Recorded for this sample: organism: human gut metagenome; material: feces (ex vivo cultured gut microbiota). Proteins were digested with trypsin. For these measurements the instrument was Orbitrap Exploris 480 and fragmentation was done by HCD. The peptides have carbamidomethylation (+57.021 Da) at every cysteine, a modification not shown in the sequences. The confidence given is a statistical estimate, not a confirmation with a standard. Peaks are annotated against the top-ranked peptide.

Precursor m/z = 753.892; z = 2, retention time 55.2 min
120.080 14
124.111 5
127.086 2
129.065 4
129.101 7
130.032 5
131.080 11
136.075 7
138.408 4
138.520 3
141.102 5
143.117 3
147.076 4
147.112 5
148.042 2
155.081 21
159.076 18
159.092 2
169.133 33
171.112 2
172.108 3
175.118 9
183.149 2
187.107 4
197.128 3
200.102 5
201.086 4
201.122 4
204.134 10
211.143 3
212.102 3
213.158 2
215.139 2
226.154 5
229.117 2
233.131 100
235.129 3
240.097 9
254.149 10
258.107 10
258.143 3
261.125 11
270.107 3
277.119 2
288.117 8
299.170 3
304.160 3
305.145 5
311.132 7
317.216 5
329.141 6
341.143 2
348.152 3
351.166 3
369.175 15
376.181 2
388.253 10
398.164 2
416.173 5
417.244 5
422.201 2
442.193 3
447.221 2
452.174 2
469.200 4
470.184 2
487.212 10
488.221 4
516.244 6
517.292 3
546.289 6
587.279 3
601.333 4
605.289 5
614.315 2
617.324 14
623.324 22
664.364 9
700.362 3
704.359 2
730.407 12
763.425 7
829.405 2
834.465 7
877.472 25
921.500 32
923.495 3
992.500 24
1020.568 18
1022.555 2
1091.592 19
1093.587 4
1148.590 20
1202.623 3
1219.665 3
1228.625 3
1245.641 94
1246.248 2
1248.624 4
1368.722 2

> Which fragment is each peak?
921.50: y9
1091.59: y11
1020.57: y10
159.08: b2
120.08: imm(F)
131.08: a2
487.21: b5
204.13: y2
388.25: y4
664.36: y6
288.12: b3
834.47: y8
763.43: y7
311.13: internal AEQ-18
129.10: y1-18
329.14: internal AEQ
147.11: y1
317.22: y3
416.17: b4
187.11: y2-17
601.33: y12-18^2+
469.20: b5-18
258.14: internal AVS
517.29: y5
270.11: b3-18
1219.67: y12
348.15: internal FEA
299.17: internal QAV
1202.62: y12-17
470.18: b5-17
398.16: b4-18
376.18: internal VFE
447.22: internal AVFE

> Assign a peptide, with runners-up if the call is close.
{"SAEQAVSAVFEALGK": "99%"}